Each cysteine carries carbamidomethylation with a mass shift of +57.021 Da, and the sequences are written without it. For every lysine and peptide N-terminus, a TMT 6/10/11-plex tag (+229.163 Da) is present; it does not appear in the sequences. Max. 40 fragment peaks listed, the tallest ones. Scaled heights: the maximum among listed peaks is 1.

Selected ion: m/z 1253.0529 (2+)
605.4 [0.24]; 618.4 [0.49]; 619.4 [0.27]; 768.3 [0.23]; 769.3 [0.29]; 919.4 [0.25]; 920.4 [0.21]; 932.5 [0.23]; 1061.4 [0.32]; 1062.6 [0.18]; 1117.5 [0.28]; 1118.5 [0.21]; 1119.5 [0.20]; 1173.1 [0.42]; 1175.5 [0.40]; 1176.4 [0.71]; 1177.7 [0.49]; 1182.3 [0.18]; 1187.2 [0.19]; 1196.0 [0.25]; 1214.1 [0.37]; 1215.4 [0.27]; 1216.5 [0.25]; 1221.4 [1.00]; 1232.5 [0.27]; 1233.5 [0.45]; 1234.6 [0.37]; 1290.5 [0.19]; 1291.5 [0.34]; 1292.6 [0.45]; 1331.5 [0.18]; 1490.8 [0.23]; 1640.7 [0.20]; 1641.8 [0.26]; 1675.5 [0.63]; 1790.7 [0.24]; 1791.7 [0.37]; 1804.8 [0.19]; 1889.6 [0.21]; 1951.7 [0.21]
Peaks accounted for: 618.4 y3 +IEK | 919.4 y6 +GED | 605.4 b3 +DIF | 768.3 b4 +Y | 1175.5 b7 +YED | 1290.5 b8 +D | 1117.5 y8-H3PO4 | 1232.5 y9-H3PO4 | 1118.5 y8-H3PO4 iso1
Candidate peptides:
1. DIFYYEDDS[Phospho]EGEDIEK (90%)
Molecular formula: C102[13C]8H160N19[15N]2O43P; Monoisotopic mass: 2504.0926 Da; Precursor mass error: -0.5 ppm; Share of listed intensity explained: 20%; From protein: Transcription termination factor 1 (TTF1, Q15361); Location: 864-879; Organism: Homo sapiens; Precursor neutral mass: 2504.091 Da; Residues whose order the peaks leave open: D1-F3, Y5-D7, S9-E10, G11-D13, I14-K16

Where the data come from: Species: Homo sapiens. The study examines how short (3 h) amino acid withdrawal remodels the phosphoproteome of cytosolic and nuclear fractions of HEK293T cells. Fractionated samples from fed and starved cells were combined by TMT labelling, enriched for phosphopeptides and split into high-pH fractions. Conditions of this sample: strain: HEK293T; material: cells; extract: phosphopeptide enrichment (Fe-NTA); fraction: 4. The enzyme used for digestion was trypsin. Recorded with CID fragmentation (instrument: Orbitrap Fusion Lumos). Fragment m/z values are accurate only to about 0.5.